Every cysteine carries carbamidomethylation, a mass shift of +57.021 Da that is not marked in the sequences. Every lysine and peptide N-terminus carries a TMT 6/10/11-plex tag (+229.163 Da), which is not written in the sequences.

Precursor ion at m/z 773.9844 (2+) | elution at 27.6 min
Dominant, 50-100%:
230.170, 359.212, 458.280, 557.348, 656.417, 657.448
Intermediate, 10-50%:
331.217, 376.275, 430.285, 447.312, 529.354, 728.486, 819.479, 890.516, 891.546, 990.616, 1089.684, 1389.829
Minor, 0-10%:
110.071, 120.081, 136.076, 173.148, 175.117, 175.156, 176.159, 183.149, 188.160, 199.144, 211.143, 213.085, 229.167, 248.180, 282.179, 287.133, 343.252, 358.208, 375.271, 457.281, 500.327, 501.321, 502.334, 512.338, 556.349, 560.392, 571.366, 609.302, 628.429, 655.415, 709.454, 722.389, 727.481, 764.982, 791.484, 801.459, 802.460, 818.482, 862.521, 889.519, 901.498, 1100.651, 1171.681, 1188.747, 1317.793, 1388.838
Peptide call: EVVVYAPLAK, probability 99%
Modifications: only the fixed ones
Formula: C68[13C]8H125N13[15N]2O18
Monoisotopic mass: 1545.9536 Da
Mass error: +0.4 ppm
Explained intensity: 85%
Bonds covered: 9 of 9
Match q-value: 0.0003
Protein match: Proliferation-associated SNF2-like protein (HELLS, A0A8V0ZLT5)
Protein positions: 478-487
Taxon: Gallus gallus
Precursor neutral mass: 1545.954 Da
Order not shown by the fragments: none
Marked peaks:
136.076,imm Y
183.149,PL-CO internal
199.144,VV internal
211.143,PL internal
230.170,tag ion
282.179,APL internal
331.217,a1
359.212,b1
376.275,y1
430.285,a2
447.312,y2
458.280,b2
529.354,a3
557.348,b3
560.392,y3
656.417,b4
657.448,y4
728.486,y5
764.982,precursor-H2O^2
791.484,a5
819.479,b5
862.521,a6
890.516,b6
891.546,y6
990.616,y7
1089.684,y8
1100.651,b8
1171.681,b9
1188.747,y9

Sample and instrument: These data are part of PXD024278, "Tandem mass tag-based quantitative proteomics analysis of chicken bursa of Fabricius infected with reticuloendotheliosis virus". Organism(s): Gallus gallus. The study examines how reticuloendotheliosis virus infection changes the proteome of the chicken bursa of Fabricius over time. Uninfected control chickens were compared with chickens 7, 14, 21 and 28 days after intraperitoneal infection, three chickens per group, using TMT labelling with all groups pooled in each multiplexed set. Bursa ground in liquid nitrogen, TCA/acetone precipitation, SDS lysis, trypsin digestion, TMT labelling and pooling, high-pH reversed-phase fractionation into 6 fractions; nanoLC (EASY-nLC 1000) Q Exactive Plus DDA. The sample: strain: specific-pathogen-free chicken; material: bursa of Fabricius; fraction: 8. Enzyme used for proteolysis: trypsin. MS instrument: Q Exactive Plus | fragmentation: HCD.